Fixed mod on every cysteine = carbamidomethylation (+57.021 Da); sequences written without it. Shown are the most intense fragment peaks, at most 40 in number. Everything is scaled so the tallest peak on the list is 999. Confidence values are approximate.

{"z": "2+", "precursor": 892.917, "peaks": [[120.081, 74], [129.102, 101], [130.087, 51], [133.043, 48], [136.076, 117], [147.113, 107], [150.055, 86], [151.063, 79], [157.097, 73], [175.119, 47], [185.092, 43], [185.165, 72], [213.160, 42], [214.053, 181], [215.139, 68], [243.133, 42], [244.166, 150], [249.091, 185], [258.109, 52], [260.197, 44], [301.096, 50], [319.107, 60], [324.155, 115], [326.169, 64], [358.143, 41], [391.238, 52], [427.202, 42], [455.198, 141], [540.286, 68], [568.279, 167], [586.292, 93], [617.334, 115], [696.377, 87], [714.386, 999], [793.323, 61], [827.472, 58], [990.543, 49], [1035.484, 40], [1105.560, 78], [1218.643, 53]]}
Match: TM[Oxidation]CGTLDYLPPEMIK
Reliability: high
Chemical formula: C77H125N17O25S3; Stretches of unproven order: T1-M2, C3-T5, D7-Y8, P11-E12
Interpreted peaks:
147.113  y1 +K
260.197  y2 +I
391.238  y3 +M
617.334  y5 +PE
714.386  y6 +P
827.472  y7 +L
1105.560  y9 +DY
1218.643  y10 +L
249.091  b2 +TM[Oxidation]
129.102  y1-18
130.087  y1-17
696.377  y6-18
185.092  b2-64
215.139  int TL
301.096  int CGT-18
319.107  int CGT
324.155  int PPE
358.143  int PEM
455.198  int PPEM
568.279  int PPEMI
133.043  C(cam) immonium
136.076  Y immonium

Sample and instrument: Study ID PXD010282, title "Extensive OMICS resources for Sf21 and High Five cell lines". The study covers Spodoptera frugiperda and Trichoplusia ni. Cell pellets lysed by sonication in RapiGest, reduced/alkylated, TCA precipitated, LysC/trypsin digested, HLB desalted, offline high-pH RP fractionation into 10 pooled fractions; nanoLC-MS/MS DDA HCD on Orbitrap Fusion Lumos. Recorded for this sample: strain: Sf21; material: cells; extract: tryptic peptides, high pH reversed-phase prefractionated; method: MaxQuant Andromeda peak list, HCD FTMS. Proteins were proteolysed with trypsin. Fragment peaks have been charge-reduced to 1+ wherever their charge could be determined.